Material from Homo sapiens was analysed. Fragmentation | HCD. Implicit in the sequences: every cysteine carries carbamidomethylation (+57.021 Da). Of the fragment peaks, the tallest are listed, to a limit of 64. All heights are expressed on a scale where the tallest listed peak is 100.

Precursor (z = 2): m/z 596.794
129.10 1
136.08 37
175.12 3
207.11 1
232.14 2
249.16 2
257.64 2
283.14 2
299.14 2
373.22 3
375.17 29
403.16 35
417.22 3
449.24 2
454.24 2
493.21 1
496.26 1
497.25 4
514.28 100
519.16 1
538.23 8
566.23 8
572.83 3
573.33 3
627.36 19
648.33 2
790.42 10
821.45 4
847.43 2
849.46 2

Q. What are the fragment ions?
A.
y1+ +R	175.12
y2+ +G	232.14
y4+ +GQ	417.22
y5+ +P	514.28
y5++	257.64
y6+ +I	627.36
y7+ +Y	790.42
b4+	403.16
b5+ +Y	566.23
y5-NH3+	497.25
a4+	375.17
a5+	538.23
int PGQ	283.14
imm Y	136.08

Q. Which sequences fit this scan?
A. (pyro)-QGAYYIPGQGR
Probability: 99%

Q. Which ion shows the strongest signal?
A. Assignment for m/z 514.28: y5+, i.e. the last 5 residues (PGQGR), charge 1+.